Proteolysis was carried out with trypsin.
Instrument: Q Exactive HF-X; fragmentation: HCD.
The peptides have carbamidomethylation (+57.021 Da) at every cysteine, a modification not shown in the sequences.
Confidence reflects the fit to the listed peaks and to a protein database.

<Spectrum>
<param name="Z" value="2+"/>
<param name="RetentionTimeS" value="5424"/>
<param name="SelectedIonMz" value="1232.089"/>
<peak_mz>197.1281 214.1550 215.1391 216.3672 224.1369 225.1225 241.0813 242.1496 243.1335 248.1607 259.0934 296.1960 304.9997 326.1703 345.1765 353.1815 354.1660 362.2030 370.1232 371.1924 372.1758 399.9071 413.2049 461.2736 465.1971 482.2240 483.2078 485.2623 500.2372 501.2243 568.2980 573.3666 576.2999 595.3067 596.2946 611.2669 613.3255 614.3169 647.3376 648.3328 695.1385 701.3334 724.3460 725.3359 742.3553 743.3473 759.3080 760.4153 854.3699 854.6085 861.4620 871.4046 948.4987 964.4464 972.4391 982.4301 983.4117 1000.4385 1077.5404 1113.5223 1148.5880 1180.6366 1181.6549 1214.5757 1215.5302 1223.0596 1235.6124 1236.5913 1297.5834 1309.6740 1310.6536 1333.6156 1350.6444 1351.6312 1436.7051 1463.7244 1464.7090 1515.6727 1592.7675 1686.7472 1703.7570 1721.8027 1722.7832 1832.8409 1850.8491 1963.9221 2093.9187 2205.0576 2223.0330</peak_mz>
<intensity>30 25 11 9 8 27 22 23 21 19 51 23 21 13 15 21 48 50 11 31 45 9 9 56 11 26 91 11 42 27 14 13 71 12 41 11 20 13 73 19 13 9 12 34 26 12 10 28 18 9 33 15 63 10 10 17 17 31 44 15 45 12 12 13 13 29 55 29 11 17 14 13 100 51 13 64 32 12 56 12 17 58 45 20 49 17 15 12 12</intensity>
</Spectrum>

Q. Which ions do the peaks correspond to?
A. y5 (576.2999); y6 +A (647.3376); y7 +L (760.4153); y8 +T (861.4620); y9 +S (948.4987); y10 +E (1077.5404); y11 +A (1148.5880); y12 +S (1235.6124); y13 +D (1350.6444); y14 +L (1463.7244); y15 +E (1592.7675); y16 +E (1721.8027); y17 +E (1850.8491); y18 +L (1963.9221); b2 +QL (242.1496); b3 +E (371.1924); b4 +E (500.2372); b5 +L (613.3255); b6 +E (742.3553); b7 +E (871.4046); b8 +E (1000.4385); b9 +L (1113.5223); b13 (1515.6727); b15 +ST (1703.7570); y13-NH3 (1333.6156); y17-H2O (1832.8409); b2-H2O (224.1369); b2-NH3 (225.1225); b3-H2O (353.1815); b3-NH3 (354.1660); b4-H2O (482.2240); b4-NH3 (483.2078); b5-H2O (595.3067); b5-NH3 (596.2946); b6-H2O (724.3460); b6-NH3 (725.3359); b7-NH3 (854.3699); b8-H2O (982.4301); b8-NH3 (983.4117); b11-H2O (1297.5834); b15-NH3 (1686.7472); a2 (214.1550); p-H2O^2+ (1223.0596); int. TL-H2O (197.1281); int. TL (215.1391); int. EE-H2O (241.0813); int. LE (243.1335); int. EE (259.0934); int. LEE (372.1758); int. LEEL (485.2623)

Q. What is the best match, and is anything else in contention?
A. QLEELEEELDSAESTLAEVNSK
Probability: 99%

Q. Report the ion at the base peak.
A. m/z 1350.6444 is y13: the last 13 residues (DSAESTLAEVNSK), charge 1+.